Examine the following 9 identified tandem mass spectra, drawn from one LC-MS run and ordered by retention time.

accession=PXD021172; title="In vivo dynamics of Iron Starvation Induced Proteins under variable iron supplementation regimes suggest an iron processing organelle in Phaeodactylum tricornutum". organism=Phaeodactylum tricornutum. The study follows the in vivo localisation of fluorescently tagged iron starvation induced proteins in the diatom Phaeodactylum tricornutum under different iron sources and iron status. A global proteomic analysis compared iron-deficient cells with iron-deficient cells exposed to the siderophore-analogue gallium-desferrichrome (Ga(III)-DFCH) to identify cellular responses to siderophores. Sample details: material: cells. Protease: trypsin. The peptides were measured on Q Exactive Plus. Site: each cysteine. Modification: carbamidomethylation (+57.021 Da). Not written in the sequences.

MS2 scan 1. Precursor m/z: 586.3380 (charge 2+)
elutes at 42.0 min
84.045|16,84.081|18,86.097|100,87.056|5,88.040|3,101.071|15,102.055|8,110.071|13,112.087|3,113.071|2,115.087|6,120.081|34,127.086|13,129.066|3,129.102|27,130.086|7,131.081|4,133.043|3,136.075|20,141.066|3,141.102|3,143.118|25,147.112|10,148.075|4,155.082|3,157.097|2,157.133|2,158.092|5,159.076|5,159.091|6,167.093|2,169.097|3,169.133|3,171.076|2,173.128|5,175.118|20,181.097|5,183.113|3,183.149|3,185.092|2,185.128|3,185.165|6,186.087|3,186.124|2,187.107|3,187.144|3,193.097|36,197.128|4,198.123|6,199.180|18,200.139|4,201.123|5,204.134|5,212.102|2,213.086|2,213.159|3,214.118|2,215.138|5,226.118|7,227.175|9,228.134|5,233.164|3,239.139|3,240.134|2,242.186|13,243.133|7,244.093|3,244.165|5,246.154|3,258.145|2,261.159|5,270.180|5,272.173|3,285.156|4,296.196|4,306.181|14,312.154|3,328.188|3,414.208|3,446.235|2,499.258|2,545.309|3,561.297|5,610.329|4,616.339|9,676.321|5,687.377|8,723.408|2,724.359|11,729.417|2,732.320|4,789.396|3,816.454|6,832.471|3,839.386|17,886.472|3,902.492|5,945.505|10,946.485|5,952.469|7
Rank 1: ILESIAVAEAR (confidence 99%)
Formula: C51H90N14O17 | Monoisotopic mass: 1170.6608 Da | Explained intensity: 28% | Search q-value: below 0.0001 | Measured neutral mass: 1170.661 Da
Identified fragments: 84.045 imm. E-H2O, 86.097 imm. L/I, 102.055 imm. E, 112.087 imm. R-NH3, 158.092 y1-NH3, 175.118 y1, 199.180 a2, 227.175 b2, 246.154 y2, 446.235 y4, 545.309 y5, 616.339 y6, 729.417 y7, 816.454 y8, 945.505 y9

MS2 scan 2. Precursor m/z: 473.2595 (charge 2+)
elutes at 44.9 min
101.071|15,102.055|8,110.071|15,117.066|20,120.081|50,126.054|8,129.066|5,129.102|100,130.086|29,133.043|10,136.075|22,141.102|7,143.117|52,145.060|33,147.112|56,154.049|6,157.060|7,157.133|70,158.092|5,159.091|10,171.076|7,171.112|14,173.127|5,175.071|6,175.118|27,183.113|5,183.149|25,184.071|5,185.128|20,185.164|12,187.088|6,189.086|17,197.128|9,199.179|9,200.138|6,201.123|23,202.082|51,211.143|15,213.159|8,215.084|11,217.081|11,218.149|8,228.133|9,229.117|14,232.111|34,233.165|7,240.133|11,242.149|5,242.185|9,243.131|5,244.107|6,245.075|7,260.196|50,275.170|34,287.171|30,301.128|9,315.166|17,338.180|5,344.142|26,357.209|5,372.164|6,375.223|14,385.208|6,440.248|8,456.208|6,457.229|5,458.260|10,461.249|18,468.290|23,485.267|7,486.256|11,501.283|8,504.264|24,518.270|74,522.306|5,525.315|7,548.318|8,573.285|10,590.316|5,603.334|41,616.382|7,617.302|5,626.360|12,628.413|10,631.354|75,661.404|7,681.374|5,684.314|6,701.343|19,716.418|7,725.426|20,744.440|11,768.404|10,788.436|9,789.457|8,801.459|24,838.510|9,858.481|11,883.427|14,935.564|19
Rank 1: SGGLLGWGAK (confidence 99%)
Formula: C43H68N12O12 | Monoisotopic mass: 944.5080 Da | Explained intensity: 39% | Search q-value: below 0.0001 | Measured neutral mass: 944.504 Da
Identified fragments: 117.066 a2, 129.102 y1-H2O, 130.086 y1-NH3, 145.060 b2, 147.112 y1, 159.091 imm. W, 184.071 b3-H2O, 200.138 y2-H2O, 201.123 y2-NH3, 202.082 b3, 218.149 y2, 228.133 int. GGL, 275.170 y3, 287.171 a4, 301.128 int. GWG, 315.166 b4, 372.164 int. GWGA, 461.249 y4, 485.267 b6, 518.270 y5, 631.354 y6, 744.440 y7, 801.459 y8, 858.481 y9
Apparently also in the isolation window: AIADIPIVTHIQK (3+), giving 185.128 b2, 525.315 y4, 626.360 y5, 725.426 y6, 838.510 y7, 935.564 y8

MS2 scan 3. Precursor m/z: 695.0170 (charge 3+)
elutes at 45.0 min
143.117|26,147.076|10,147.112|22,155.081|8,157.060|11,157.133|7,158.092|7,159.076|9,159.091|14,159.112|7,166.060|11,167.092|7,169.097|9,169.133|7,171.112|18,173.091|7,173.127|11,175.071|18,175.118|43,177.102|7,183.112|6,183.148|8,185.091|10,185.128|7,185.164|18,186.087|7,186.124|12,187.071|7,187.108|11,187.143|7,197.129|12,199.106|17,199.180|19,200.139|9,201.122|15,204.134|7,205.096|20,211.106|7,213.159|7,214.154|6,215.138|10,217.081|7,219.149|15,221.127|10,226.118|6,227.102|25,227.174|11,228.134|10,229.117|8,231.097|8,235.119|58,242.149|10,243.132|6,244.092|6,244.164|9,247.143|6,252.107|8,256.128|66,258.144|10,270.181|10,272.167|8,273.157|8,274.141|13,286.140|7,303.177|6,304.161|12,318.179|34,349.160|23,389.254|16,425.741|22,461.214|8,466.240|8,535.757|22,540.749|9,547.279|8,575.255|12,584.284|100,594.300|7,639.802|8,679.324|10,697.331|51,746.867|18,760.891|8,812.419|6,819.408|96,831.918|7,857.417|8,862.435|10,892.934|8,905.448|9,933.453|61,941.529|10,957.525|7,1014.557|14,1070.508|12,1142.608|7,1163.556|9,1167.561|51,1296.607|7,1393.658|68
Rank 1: SSVFGLVPEPHNPQQYQR (confidence 99%)
Formula: C93H139N27O28 | Monoisotopic mass: 2082.0283 Da | Explained intensity: 67% | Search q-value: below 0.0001 | Measured neutral mass: 2082.029 Da
Identified fragments: 143.117 int. GL-CO, 147.076 a2, 157.060 b2-H2O, 158.092 y1-NH3, 159.112 int. SV-CO, 169.097 int. SV-H2O, 169.133 int. VP-CO, 171.112 int. GL, 175.071 b2, 175.118 y1, 177.102 int. FG-CO, 185.164 int. LV-CO, 187.108 int. SV, 197.129 int. VP, 199.106 int. PE-CO, 205.096 int. FG, 213.159 int. LV, 219.149 int. VF-CO, 226.118 int. PQ, 227.102 int. PE, 235.119 int. PH, 247.143 int. VF, 252.107 int. HN, 256.128 b3-H2O, 270.181 int. GLV, 274.141 b3, 303.177 y2, 318.179 int. FGL, 349.160 int. PHN, 461.214 int. PEPH, 466.240 y3, 535.757 y8 2+, 575.255 int. PEPHN, 584.284 y9 2+, 594.300 y4, 639.802 y10-H2O 2+, 697.331 y11 2+, 746.867 y12 2+, 819.408 y6, 831.918 y14 2+, 905.448 y15 2+, 933.453 y7, 1070.508 y8, 1167.561 y9, 1296.607 y10, 1393.658 y11

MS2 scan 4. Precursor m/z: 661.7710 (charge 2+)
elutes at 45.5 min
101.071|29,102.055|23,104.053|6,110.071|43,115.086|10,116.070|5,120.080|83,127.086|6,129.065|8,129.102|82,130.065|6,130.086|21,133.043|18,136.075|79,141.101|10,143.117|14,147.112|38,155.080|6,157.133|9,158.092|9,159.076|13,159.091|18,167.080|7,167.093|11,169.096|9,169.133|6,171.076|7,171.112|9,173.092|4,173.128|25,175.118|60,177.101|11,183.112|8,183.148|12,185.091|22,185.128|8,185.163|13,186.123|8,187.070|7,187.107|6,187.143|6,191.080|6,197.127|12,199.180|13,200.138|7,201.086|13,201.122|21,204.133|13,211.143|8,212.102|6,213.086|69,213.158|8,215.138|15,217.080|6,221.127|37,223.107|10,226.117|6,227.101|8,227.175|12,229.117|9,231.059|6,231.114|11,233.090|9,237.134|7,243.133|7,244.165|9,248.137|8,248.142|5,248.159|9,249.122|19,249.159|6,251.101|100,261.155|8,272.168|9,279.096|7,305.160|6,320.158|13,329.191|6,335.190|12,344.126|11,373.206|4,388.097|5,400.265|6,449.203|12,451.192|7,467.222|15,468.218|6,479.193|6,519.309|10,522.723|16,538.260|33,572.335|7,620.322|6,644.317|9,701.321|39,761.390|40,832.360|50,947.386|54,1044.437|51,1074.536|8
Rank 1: DYPDMYAYER (confidence 99%)
Formula: C59H79N13O20S | Monoisotopic mass: 1321.5285 Da | Explained intensity: 32% | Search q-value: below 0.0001 | Measured neutral mass: 1321.527 Da
Identified fragments: 102.055 imm. E, 104.053 imm. M, 136.075 imm. Y, 158.092 y1-NH3, 175.118 y1, 251.101 a2, 279.096 b2, 344.126 int. PDM, 467.222 y3, 522.723 y8 2+, 538.260 y4, 701.321 y5, 832.360 y6, 947.386 y7, 1044.437 y8

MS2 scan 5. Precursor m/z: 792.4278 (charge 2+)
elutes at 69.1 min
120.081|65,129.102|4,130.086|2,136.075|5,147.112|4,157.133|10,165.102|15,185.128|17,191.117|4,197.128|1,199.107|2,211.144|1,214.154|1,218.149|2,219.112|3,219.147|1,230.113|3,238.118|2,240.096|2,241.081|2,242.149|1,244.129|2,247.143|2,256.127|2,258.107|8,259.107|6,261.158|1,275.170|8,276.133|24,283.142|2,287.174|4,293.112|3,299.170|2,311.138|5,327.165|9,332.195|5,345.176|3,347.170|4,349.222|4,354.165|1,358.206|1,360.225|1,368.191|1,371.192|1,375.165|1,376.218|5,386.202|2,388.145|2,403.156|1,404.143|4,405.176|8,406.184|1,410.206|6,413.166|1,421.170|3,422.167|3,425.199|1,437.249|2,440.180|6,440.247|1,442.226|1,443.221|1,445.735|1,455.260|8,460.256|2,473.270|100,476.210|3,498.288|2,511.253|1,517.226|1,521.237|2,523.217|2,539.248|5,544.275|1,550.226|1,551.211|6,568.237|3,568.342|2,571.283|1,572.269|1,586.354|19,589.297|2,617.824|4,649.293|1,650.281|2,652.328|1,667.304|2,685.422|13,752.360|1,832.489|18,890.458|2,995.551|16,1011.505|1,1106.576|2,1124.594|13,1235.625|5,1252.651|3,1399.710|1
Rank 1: LAFQEYFVIPTGAK (confidence 99%)
Formula: C77H114N16O20 | Monoisotopic mass: 1582.8395 Da | Explained intensity: 83% | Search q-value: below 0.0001 | Measured neutral mass: 1582.841 Da
Identified fragments: 120.081 imm. F, 129.102 y1-H2O, 130.086 y1-NH3, 136.075 imm. Y, 147.112 y1, 157.133 a2, 185.128 b2, 191.117 int. AF-CO, 199.107 int. PT, 211.144 int. IP, 218.149 y2, 219.112 int. AF, 219.147 int. FV-CO, 230.113 int. TGA, 238.118 int. PTG-H2O, 240.096 int. QE-H2O, 247.143 int. FV, 256.127 int. PTG, 258.107 int. QE, 275.170 y3, 276.133 int. FQ, 283.142 int. YF-CO, 293.112 int. EY, 311.138 int. YF, 327.165 int. PTGA, 332.195 b3, 347.170 int. AFQ, 358.206 y4-H2O, 360.225 int. FVI, 376.218 y4, 405.176 int. FQE, 410.206 int. YFV, 421.170 int. QEY, 422.167 int. EYF-H2O, 440.180 int. EYF, 455.260 y5-H2O, 460.256 b4, 473.270 y5, 476.210 int. AFQE, 539.248 int. EYFV, 568.237 int. FQEY, 568.342 y6-H2O, 571.283 b5-H2O, 572.269 b5-NH3, 586.354 y6, 589.297 b5, 617.824 y11-H2O 2+, 685.422 y7, 752.360 b6, 832.489 y8, 995.551 y9, 1106.576 y10-H2O, 1124.594 y10, 1235.625 y11-NH3, 1252.651 y11, 1399.710 y12

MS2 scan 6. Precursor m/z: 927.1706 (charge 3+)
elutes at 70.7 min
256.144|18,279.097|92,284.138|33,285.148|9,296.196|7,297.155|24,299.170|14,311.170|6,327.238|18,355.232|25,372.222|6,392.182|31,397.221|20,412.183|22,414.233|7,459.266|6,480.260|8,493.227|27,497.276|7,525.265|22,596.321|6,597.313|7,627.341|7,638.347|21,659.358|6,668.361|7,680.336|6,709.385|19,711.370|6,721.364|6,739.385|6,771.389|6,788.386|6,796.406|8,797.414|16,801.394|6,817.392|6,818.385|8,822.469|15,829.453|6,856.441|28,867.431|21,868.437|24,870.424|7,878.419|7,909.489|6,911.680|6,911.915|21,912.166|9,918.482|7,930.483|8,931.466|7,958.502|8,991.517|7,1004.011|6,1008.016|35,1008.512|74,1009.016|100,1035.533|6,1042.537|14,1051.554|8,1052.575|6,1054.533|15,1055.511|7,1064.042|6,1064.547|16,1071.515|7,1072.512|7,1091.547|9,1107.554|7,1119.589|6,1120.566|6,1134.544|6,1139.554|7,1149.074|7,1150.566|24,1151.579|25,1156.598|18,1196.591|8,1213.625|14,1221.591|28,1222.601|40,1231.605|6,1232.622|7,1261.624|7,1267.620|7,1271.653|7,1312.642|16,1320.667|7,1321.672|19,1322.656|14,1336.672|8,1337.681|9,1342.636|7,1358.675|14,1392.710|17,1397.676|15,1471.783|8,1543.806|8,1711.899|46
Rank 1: VAAIIGQGGTSIPDIVETVEAVQGGNKR (confidence 90%)
Formula: C119H203N35O41 | Monoisotopic mass: 2778.4876 Da | Explained intensity: 12% | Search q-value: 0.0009 | Measured neutral mass: 2778.490 Da
Identified fragments: 327.238 a4, 355.232 b4, 659.358 y6, 829.453 y8, 856.441 y16 2+, 958.502 y9, 1035.533 y20 2+, 1064.042 y21 2+, 1119.589 y22-NH3 2+, 1156.598 y23 2+, 1711.899 y16

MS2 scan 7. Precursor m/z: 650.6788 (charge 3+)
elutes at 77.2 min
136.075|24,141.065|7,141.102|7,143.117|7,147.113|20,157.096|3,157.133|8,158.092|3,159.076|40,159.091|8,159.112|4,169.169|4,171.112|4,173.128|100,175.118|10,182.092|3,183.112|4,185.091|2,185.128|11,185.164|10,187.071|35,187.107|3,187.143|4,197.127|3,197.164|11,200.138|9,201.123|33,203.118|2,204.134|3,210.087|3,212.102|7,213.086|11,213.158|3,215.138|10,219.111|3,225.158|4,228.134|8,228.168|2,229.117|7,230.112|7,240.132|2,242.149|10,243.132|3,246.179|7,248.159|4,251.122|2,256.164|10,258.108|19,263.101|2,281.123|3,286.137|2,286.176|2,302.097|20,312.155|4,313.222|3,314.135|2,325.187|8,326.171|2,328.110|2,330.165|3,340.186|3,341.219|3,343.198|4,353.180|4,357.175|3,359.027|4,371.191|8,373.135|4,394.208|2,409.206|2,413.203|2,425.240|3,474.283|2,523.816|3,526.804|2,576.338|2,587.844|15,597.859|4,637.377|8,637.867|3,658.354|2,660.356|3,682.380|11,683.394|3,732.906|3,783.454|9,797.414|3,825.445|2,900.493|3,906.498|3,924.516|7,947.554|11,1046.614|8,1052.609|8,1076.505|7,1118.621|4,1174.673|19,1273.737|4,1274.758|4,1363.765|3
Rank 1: DADALTPDVKEALFAFVK (confidence 99%)
Formula: C90H140N20O28 | Monoisotopic mass: 1949.0146 Da | Explained intensity: 28% | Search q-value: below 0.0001 | Measured neutral mass: 1949.015 Da
Identified fragments: 147.113 y1, 159.076 a2, 187.071 b2, 197.127 y3 2+, 228.168 y2-H2O, 246.179 y2, 258.108 int. ADA, 286.176 int. ALT, 302.097 b3, 312.155 int. PDV, 314.135 int. TPD, 343.198 int. DVK, 371.191 int. ADAL, 373.135 b4, 413.203 int. TPDV, 526.804 y9 2+, 576.338 y10 2+, 682.380 y12 2+, 732.906 y13 2+, 906.498 y8-H2O, 924.516 y8, 1052.609 y9, 1363.765 y12

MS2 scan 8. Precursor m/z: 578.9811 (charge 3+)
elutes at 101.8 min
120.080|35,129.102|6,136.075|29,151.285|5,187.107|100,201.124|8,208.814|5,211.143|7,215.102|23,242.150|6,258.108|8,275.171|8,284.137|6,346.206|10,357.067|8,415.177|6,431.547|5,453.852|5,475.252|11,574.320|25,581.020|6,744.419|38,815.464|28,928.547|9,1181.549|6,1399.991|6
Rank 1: DVSSTVAFIAGLVEAGAK (confidence 90%)
Formula: C77H127N19O26 | Monoisotopic mass: 1733.9200 Da | Explained intensity: 77% | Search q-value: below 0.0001 | Measured neutral mass: 1733.921 Da
Identified fragments: 120.080 imm. F, 129.102 y1-H2O, 187.107 a2, 201.124 y2-NH3, 215.102 b2, 242.150 int. IAG, 258.108 int. EAG, 275.171 y3, 346.206 y4, 475.252 y5, 574.320 y6, 744.419 y8, 815.464 y9, 928.547 y10

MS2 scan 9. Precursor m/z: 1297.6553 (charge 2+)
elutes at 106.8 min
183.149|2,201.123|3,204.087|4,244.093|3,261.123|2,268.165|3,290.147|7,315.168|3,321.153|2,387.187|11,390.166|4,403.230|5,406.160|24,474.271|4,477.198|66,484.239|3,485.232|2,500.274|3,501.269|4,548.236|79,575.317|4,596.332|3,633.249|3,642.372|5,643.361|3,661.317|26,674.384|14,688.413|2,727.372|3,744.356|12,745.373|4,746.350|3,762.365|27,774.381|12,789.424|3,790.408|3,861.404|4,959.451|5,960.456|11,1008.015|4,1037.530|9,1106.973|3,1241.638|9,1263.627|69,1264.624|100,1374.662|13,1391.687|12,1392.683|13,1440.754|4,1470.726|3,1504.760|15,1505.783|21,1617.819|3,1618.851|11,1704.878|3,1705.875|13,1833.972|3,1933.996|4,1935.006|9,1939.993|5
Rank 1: [Acetyl]-TDFAALTQSLLQPETFDVTALDR (confidence 99%)
Formula: C115H180N28O40 | Monoisotopic mass: 2593.2912 Da | Explained intensity: 75% | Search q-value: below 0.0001 | Measured neutral mass: 2593.296 Da
Identified fragments: 201.123 int. SL, 290.147 y2, 387.187 int. DVTA, 403.230 y3, 406.160 b3, 474.271 y4, 477.198 b4, 548.236 b5, 575.317 y5, 661.317 b6, 674.384 y6, 744.356 b7-H2O, 762.365 b7, 789.424 y7, 959.451 b9-H2O, 1037.530 y9, 1263.627 y11, 1264.624 y11 isotope, 1374.662 y12-NH3, 1391.687 y12, 1392.683 y12 isotope, 1504.760 y13, 1617.819 y14, 1704.878 y15, 1933.996 y17